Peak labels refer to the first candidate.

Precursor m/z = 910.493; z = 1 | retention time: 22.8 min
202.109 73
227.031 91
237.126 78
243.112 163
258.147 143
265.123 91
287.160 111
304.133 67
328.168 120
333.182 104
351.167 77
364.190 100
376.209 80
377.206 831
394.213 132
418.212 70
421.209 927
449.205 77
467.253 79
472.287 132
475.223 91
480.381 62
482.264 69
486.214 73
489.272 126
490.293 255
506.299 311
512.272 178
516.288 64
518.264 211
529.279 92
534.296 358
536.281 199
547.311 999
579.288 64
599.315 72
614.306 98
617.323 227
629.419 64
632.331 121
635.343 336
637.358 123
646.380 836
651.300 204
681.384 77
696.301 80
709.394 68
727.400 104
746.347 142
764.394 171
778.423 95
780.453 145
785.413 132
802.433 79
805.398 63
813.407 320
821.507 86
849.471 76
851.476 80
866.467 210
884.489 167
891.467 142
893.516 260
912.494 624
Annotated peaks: {"377.206": "y3 +TEK", "490.293": "y4 +I", "547.311": "y5 +G", "646.380": "y6 +V", "265.123": "b2 +TY", "364.190": "b3 +V", "421.209": "b4 +G", "534.296": "b5 +I", "635.343": "b6 +T", "764.394": "b7 +E", "258.147": "y2-H2O", "472.287": "y4-H2O", "516.288": "b5-H2O", "617.323": "b6-H2O", "237.126": "a2", "506.299": "a5"}
Likeliest peptide: TYVGITEK (secure)
Mods: none
Formula: C41H67N9O14
Calculated mass: 909.4807 Da
Intensity explained: 49%
From protein: U5 small nuclear ribonucleoprotein 200 kDa helicase (SNRNP200, O75643)
Organism: Homo sapiens
Measured neutral mass: 909.486 Da

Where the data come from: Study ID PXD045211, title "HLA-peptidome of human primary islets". The sample under study is from Homo sapiens. Experimental condition: material: pancreatic islets; clinical group: non-diabetic donor; treatment: none (untreated); extract: HLA class I-bound peptides (W6/32 immunoprecipitation). The peptides were not produced by a protease digestion step. Instrument = timsTOF SCP.